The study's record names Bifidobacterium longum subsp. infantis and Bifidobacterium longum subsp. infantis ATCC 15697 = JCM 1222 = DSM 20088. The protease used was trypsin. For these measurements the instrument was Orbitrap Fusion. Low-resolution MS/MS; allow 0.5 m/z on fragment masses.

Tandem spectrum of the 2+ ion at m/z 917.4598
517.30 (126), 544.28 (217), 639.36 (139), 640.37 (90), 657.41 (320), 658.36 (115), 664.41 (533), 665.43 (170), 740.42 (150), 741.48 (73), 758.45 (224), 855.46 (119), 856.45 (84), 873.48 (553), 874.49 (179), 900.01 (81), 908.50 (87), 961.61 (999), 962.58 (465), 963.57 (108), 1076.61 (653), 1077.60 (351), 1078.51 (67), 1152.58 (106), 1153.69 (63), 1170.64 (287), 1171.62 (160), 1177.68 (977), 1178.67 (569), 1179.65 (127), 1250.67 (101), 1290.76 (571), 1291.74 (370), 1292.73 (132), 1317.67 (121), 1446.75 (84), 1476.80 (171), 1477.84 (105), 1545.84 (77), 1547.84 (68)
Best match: ASQAWLTDPTVFEVNR [high]
Modified residues: none; Molecular formula: C82H124N22O26; Theoretical neutral mass: 1832.9057 Da; Mass error: -0.4 ppm; Cleavages seen: 10 of 15; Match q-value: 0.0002; Species: Bifidobacterium longum; Observed mass: 1832.905 Da; Stretches of unproven order: A1-Q3, P9-V11, N15-R16
Ions assigned:
517.30  y4
664.41  y5
961.61  y8
1076.61  y9
1177.68  y10
1290.76  y11
1476.80  y12
1547.84  y13
544.28  b5
657.41  b6
758.45  b7
873.48  b8
1170.64  b11
1317.67  b12
1446.75  b13
1545.84  b14
639.36  b6-H2O
740.42  b7-H2O
855.46  b8-H2O
1152.58  b11-H2O
908.50  p-H2O(2+)
658.36  b6 iso1
665.43  y5 iso1
874.49  b8 iso1
962.58  y8 iso1
1077.60  y9 iso1
1171.62  b11 iso1
1178.67  y10 iso1
1291.74  y11 iso1
1477.84  y12 iso1